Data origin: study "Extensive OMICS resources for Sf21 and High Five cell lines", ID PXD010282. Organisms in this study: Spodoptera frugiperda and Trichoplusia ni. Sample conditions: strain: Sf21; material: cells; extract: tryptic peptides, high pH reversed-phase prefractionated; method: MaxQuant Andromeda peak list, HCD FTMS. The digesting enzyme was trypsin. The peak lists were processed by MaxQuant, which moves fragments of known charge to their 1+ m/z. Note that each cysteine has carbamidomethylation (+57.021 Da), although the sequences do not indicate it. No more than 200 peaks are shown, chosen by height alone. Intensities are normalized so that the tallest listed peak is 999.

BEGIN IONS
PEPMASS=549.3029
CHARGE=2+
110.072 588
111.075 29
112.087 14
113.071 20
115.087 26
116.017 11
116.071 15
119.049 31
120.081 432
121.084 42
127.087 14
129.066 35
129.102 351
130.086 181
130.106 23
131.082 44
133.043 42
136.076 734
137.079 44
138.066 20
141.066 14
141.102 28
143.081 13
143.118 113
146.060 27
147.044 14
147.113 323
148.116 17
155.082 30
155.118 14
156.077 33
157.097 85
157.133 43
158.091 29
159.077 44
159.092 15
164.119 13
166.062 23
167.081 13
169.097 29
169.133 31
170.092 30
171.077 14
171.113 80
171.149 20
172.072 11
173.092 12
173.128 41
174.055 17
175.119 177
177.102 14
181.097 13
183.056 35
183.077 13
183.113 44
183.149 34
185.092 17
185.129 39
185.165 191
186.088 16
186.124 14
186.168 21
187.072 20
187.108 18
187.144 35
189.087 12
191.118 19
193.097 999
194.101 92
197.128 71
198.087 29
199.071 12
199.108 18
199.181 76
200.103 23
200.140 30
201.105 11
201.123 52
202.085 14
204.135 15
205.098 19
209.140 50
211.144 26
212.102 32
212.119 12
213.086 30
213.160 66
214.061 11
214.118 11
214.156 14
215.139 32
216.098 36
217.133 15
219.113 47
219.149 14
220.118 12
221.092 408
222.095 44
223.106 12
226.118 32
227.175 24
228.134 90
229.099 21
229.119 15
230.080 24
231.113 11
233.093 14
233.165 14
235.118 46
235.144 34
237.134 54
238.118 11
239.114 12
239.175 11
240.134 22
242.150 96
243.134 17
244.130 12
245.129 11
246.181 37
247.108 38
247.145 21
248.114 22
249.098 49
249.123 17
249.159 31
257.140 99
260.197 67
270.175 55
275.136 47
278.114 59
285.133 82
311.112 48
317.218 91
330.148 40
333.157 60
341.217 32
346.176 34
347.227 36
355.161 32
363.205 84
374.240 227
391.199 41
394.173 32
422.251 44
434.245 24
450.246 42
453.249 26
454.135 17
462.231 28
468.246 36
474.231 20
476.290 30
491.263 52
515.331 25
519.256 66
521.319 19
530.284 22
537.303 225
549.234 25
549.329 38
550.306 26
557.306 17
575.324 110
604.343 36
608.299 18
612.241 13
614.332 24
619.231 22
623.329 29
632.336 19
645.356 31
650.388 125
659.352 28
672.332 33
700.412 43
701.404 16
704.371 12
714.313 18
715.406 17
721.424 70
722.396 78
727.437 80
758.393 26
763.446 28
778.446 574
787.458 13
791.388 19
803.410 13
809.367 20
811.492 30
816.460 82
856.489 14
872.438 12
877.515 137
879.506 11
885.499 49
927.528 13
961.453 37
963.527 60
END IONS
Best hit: GYVGALYGGIK, 99%
PTMs: none
Calculated monoisotopic mass: 1096.5917 Da
Share of listed intensity explained: 47%
Bonds covered: 9 of 10
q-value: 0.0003
Measured neutral mass: 1096.591 Da
Identified fragments: 193.097 (a2) | 136.076 (immonium Y) | 778.446 (y8) | 221.092 (b2) | 129.102 (y1-H2O) | 147.113 (y1) | 374.240 (y4) | 537.303 (y5) | 130.086 (y1-NH3) | 877.515 (y9) | 650.388 (y6) | 143.118 (internal GI-CO) | 242.150 (internal GAL) | 194.101 (a2 M+1) | 317.218 (y3) | 228.134 (internal VGA) | 157.097 (internal VG) | 171.113 (internal GI) | 721.424 (y7) | 260.197 (y2) | 278.114 (internal YGG) | 137.079 (immonium Y M+1) | 222.095 (b2 M+1) | 157.133 (internal AL-CO) | 391.199 (internal YVGA) | 185.129 (internal AL) | 129.066 (internal GA) | 341.217 (internal VGAL) | 130.106 (y1-H2O M+1) | 148.116 (y1 M+1)